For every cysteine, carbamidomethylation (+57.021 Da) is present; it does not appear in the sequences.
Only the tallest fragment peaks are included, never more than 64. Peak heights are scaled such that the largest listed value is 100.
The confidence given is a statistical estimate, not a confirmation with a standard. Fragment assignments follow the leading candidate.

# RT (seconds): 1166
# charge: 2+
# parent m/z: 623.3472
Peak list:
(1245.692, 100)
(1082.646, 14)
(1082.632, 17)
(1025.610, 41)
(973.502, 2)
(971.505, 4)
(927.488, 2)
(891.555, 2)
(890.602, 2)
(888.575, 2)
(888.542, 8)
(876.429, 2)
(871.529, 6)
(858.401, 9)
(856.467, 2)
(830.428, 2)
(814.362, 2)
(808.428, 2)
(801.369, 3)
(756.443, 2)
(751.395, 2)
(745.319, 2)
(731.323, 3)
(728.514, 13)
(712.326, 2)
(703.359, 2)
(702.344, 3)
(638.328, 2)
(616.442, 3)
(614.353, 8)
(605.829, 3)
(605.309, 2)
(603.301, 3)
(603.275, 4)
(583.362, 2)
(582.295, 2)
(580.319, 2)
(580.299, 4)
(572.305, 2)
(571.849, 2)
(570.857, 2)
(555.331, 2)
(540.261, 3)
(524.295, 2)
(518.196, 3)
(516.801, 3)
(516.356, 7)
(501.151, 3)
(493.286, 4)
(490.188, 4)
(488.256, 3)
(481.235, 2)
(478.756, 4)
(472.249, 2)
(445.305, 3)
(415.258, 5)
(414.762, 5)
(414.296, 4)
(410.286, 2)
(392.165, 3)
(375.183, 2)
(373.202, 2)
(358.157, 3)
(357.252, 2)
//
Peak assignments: precursor = 1245.692, y9 = 1025.610, y10 = 1082.632, y7 = 728.514, b8 = 858.401, y8 = 888.542, precursor-H2O++ = 614.353, y5 = 516.356, y8-NH3 = 871.529, b9 = 971.505, b3 = 358.157, b4 = 518.196, y4 = 445.305, b7 = 801.369, b6-H2O = 712.326
Match: YGHCLVAGLKK
Reliability: confident, 99%
Modified residues: only the fixed ones
Monoisotopic mass: 1244.6700 Da
Precursor mass error: +7.9 ppm
Explained intensity: 62%
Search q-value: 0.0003
Precursor neutral mass: 1244.680 Da
Order not shown by the fragments: L5-V6

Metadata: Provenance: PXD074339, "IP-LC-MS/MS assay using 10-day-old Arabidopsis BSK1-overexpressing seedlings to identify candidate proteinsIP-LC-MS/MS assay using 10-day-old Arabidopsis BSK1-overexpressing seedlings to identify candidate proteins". Organism(s): Arabidopsis thaliana. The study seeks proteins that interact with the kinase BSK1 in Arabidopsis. Conditions of this sample: material: seedlings; time: 10 days; extract: anti-GFP immunoprecipitation. Digestion: trypsin. Recorded with CID fragmentation (instrument: timsTOF Pro).